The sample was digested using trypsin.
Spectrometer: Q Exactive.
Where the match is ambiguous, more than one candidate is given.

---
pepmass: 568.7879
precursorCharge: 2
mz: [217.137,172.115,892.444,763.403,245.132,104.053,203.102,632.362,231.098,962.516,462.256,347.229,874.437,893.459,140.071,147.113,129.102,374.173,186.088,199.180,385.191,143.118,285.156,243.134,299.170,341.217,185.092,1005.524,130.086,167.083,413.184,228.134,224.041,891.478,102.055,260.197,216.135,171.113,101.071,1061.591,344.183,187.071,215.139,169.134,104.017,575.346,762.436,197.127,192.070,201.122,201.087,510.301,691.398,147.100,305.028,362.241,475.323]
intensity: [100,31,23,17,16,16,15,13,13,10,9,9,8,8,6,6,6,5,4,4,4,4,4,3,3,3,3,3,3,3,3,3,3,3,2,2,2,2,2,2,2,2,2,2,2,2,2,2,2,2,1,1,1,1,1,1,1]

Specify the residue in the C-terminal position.
Lysine, written K.

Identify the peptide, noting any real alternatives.
1. MIEMGIDSLK, 99%

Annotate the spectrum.
* 102.055 = E immonium
* 104.053 = M immonium
* 129.102 = y1-H2O
* 130.086 = y1-NH3
* 143.118 = internal GI-CO
* 147.113 = y1
* 171.113 = internal GI
* 201.122 = internal SL
* 215.139 = internal IE-CO
* 217.137 = a2
* 243.134 = internal IE
* 245.132 = b2
* 260.197 = y2
* 347.229 = y3
* 374.173 = b3
* 462.256 = y4
* 575.346 = y5
* 632.362 = y6
* 763.403 = y7
* 874.437 = y8-H2O
* 892.444 = y8
* 1005.524 = y9

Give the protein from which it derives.
tRNA hydroxylation protein P1 (trhP1, O32034), residues 255 to 264.

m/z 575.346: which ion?
The annotation at m/z 575.346 is y5, which stands for the last 5 residues (IDSLK), charge 1+.

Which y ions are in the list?
y1, y2, y3, y4, y5, y6, y7, y8 and y9.

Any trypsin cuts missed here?
Zero.